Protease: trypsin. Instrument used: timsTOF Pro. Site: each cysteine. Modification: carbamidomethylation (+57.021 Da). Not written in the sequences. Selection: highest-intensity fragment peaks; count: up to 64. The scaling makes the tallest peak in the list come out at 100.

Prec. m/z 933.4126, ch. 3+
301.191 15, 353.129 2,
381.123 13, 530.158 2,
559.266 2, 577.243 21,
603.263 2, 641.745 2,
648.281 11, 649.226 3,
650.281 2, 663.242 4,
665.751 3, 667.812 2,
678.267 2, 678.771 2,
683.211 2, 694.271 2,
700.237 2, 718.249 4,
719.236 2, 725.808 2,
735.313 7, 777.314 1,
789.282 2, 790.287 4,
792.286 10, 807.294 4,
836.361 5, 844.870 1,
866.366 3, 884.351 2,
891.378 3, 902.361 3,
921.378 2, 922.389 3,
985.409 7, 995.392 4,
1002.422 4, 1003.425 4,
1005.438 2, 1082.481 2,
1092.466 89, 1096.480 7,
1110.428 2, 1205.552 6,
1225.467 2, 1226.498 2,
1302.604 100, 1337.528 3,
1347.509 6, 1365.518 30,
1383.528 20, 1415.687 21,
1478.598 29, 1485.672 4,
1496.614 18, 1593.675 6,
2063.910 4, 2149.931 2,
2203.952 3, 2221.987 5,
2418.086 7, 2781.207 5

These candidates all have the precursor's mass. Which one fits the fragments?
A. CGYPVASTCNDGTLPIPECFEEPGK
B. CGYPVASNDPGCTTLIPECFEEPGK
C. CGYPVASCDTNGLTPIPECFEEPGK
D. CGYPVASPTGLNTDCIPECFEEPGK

Candidate A. Count the b and y ions that match: 19 for A, 13 for B, 16 for C and 13 for D.

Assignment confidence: very strong, 99%
Marked peaks: 353.129 is a3 | 381.123 is b3 | 559.266 is y5 | 577.243 is b5 | 648.281 is b6 | 663.242 is PECFE internal | 735.313 is b7 | 792.286 is PECFEE internal | 836.361 is b8 | 866.366 is y7 | 1092.466 is y9 | 1110.428 is b10 | 1205.552 is y10 | 1225.467 is b11 | 1302.604 is y11 | 1365.518 is b13-18 | 1383.528 is b13 | 1415.687 is y12 | 1478.598 is b14-18 | 1496.614 is b14 | 1593.675 is b15 | 2063.910 is y18 | 2203.952 is y20-18 | 2221.987 is y20 | 2418.086 is y22